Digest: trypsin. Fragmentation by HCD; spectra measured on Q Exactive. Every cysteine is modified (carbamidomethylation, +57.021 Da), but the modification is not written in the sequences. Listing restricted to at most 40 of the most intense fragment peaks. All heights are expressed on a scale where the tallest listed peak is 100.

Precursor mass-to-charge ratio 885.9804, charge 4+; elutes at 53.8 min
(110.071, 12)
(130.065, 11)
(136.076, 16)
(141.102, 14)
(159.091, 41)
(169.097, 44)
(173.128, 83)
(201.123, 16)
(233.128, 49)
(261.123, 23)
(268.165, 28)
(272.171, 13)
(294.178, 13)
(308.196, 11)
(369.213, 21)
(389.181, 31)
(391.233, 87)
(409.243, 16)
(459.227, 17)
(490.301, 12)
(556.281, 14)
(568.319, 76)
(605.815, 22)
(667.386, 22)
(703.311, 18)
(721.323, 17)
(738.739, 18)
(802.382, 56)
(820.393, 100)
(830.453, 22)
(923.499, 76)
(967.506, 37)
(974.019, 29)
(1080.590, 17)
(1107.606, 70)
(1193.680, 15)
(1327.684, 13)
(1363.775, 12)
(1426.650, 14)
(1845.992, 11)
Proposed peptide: VPNHDASVPPITVPAVTPEQQGIIIHYVPAQPR
Match confidence: 0.90
Chemical formula: C161H254N44O46
Calculated monoisotopic mass: 3539.8889 Da
Backbone bonds with an ion: 14 of 32
Order taken from the database: V1-S7, P10-V13, P14-V16, P18-Q21, G22-I23, P29-Q31, P32-R33
Interpreted peaks:
(110.071, 12) <imm. H>
(130.065, 11) <none>
(136.076, 16) <imm. Y>
(141.102, 14) <internal PA-CO>
(159.091, 41) <none>
(169.097, 44) <internal PA>
(173.128, 83) <internal TV-CO>
(201.123, 16) <internal TV>
(233.128, 49) <none>
(261.123, 23) <none>
(268.165, 28) <internal VPA>
(272.171, 13) <y(2)>
(294.178, 13) <internal VPP>
(308.196, 11) <internal PPI>
(369.213, 21) <internal TVPA>
(389.181, 31) <none>
(391.233, 87) <none>
(409.243, 16) <internal PPIT>
(459.227, 17) <b(9)++>
(490.301, 12) <none>
(556.281, 14) <none>
(568.319, 76) <y(5)>
(605.815, 22) <b(12)-H2O++>
(667.386, 22) <y(6)>
(703.311, 18) <b(7)-H2O>
(721.323, 17) <b(7)>
(738.739, 18) <y(20)+++>
(802.382, 56) <b(8)-H2O>
(820.393, 100) <b(8)>
(830.453, 22) <y(7)>
(923.499, 76) <y(16)++>
(967.506, 37) <y(8)>
(974.019, 29) <y(17)++>
(1080.590, 17) <y(9)>
(1107.606, 70) <y(20)++>
(1193.680, 15) <y(10)>
(1327.684, 13) <b(13)>
(1363.775, 12) <y(12)>
(1426.650, 14) <none>
(1845.992, 11) <y(16)>